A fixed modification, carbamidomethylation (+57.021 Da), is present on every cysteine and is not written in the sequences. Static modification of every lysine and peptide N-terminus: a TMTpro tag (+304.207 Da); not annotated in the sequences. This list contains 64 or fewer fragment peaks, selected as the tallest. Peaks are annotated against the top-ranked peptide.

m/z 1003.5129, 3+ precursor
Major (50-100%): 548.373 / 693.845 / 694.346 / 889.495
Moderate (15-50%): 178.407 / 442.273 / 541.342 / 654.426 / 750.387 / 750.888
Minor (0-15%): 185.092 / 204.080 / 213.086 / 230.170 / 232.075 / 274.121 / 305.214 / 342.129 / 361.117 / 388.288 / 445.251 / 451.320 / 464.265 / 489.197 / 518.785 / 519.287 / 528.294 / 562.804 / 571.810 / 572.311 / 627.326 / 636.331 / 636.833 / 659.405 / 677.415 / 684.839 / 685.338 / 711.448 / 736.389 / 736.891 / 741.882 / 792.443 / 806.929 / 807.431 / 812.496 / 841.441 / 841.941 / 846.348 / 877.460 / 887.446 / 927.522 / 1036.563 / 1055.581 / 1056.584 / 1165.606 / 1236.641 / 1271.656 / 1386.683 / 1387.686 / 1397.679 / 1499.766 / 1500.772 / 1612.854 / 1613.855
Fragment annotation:
m/z 185.092: internal PD-CO
m/z 204.080: internal CA-CO
m/z 213.086: internal PD
m/z 232.075: internal CA
m/z 274.121: internal LC
m/z 305.214: intact tag
m/z 342.129: internal PDE
m/z 361.117: internal CAE
m/z 442.273: b1
m/z 445.251: y5 2+
m/z 451.320: y1
m/z 464.265: b6 2+
m/z 489.197: internal EFPD
m/z 518.785: y6 2+
m/z 519.287: b7-H2O 2+
m/z 528.294: b7 2+
m/z 541.342: b2
m/z 548.373: y2
m/z 562.804: b8-H2O 2+
m/z 571.810: b8 2+
m/z 572.311: b8 2+ M+1
m/z 627.326: b9-H2O 2+
m/z 636.331: b9 2+
m/z 636.833: b9 2+ M+1
m/z 654.426: b3
m/z 659.405: y3-H2O
m/z 677.415: y3
m/z 684.839: b10-H2O 2+
m/z 685.338: b10-NH3 2+
m/z 693.845: b10 2+
m/z 694.346: b10 2+ M+1
m/z 711.448: b4
m/z 750.387: b11 2+
m/z 750.888: b11 2+ M+1
m/z 792.443: y4
m/z 806.929: b12 2+
m/z 807.431: b12 2+ M+1
m/z 812.496: b5
m/z 889.495: y5
m/z 927.522: b6
m/z 1036.563: y6
m/z 1055.581: b7
m/z 1056.584: b7 M+1
m/z 1165.606: y7
m/z 1236.641: y8
m/z 1271.656: b9
m/z 1386.683: b10
m/z 1387.686: b10 M+1
m/z 1499.766: b11
m/z 1500.772: b11 M+1
m/z 1612.854: b12
m/z 1613.855: b12 M+1
Possible sequences:
1. HVLGTDQSEDILCAEFPDEPK (confidence 99%)
Modified residues: only the fixed ones
Monoisotopic mass: 3007.5094 Da
Precursor mass error: +2.5 ppm
Cleavages seen: 20 of 20
Source protein: Prolyl endopeptidase (PREP, P48147)
Species: Homo sapiens
Neutral mass: 3007.517 Da
Cleavage: one end was not made by the enzyme
Order not shown by the fragments: none

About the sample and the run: The sample was prepared from Homo sapiens. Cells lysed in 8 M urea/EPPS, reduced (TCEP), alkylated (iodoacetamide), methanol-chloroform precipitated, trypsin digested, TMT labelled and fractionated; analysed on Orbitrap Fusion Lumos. For digestion, trypsin was used. Note that the data were acquired on Orbitrap Fusion Lumos with HCD fragmentation.